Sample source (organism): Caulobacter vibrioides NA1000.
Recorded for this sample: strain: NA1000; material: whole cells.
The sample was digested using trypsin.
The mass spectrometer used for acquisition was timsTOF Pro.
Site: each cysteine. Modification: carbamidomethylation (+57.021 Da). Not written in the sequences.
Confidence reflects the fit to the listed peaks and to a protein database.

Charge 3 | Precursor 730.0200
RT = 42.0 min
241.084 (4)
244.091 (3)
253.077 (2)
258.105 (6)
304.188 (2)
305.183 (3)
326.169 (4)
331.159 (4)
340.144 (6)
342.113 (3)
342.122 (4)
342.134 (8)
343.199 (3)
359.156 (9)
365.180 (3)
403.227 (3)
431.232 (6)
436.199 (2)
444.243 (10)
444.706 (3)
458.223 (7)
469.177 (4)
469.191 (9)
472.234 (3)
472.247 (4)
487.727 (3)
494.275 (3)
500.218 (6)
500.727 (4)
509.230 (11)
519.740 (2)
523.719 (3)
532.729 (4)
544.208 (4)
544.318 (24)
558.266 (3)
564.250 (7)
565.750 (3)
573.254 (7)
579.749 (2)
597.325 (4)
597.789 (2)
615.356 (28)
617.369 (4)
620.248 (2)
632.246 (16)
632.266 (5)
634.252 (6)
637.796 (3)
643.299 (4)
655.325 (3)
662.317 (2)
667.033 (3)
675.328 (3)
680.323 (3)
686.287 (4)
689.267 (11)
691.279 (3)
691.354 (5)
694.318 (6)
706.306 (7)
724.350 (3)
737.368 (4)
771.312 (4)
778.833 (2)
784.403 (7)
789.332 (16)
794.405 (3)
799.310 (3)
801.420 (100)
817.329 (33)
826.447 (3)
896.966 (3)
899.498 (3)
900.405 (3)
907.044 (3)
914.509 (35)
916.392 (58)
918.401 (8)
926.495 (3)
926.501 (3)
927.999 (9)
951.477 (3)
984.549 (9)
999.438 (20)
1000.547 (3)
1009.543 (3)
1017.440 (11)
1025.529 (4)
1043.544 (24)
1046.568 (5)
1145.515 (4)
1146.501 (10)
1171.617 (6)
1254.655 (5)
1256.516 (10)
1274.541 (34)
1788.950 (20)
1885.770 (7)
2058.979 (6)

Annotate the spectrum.
340.144 is b3, 359.156 is int. TQE, 431.232 is y4, 458.223 is int. VTQE, 469.191 is b4, 500.218 is b9-H2O++, 509.230 is b9++, 544.318 is y5, 564.250 is b10-H2O++, 573.254 is b10++, 615.356 is y6, 632.246 is b5, 689.267 is b6, 694.318 is b12++, 724.350 is prec-NH3+++, 778.833 is b14-NH3++, 784.403 is y8-NH3, 789.332 is a7, 799.310 is b7-H2O, 801.420 is y8, 817.329 is b7, 914.509 is y9, 916.392 is b8, 951.477 is y18-H2O++, 999.438 is b9-H2O, 1017.440 is b9, 1025.529 is y10-H2O, 1043.544 is y10, 1145.515 is b10, 1171.617 is y11, 1254.655 is y12-H2O, 1256.516 is b11-H2O, 1274.541 is b11

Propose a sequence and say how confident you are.
MHAEYGQVTQEIADALNAAR
Chance of being right: 99%

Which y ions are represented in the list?
y4, y5, y6, y8, y9, y10 and y11.

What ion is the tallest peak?
The identity of the m/z 801.420 peak is y8: the last 8 residues (ADALNAAR), charge 1+.

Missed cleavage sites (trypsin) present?
Count: 0.

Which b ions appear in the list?
b3, b4, b5, b6, b7, b8, b9, b10, b11 and b12.